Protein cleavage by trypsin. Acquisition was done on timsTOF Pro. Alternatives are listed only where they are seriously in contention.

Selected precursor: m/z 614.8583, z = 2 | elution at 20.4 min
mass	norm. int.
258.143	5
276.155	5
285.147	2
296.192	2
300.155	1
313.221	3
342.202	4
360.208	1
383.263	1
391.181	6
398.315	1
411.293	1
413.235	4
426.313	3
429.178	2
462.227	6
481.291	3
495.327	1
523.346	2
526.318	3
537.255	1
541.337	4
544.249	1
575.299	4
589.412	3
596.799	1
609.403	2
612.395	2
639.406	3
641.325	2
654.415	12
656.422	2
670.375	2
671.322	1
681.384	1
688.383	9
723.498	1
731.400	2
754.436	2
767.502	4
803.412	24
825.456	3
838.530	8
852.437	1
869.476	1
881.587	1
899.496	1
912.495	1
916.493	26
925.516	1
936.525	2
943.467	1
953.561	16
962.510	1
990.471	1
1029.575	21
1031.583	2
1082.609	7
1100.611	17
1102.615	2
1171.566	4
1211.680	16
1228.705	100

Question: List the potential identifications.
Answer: {"KALLDILADEK": 0.99}

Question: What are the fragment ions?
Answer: 1228.705 = prec; 916.493 = y8; 803.412 = y7; 1029.575 = y9; 1100.611 = y10; 953.561 = b9; 654.415 = b6; 688.383 = y6; 838.530 = b8; 1082.609 = b10; 391.181 = y3; 258.143 = y2-18; 276.155 = y2; 413.235 = internal ALLD; 575.299 = y5; 767.502 = b7; 342.202 = internal LLD; 541.337 = b5; 426.313 = b4; 313.221 = b3; 296.192 = b3-17; 670.375 = y6-18; 936.525 = b9-17; 300.155 = internal LAD

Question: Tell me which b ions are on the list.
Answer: b3, b4, b5, b6, b7, b8, b9 and b10.

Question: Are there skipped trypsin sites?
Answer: 1, namely after K1.

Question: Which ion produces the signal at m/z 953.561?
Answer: The ion observed at m/z 953.561 is b9. It represents the first 9 residues (KALLDILAD), charge 1+.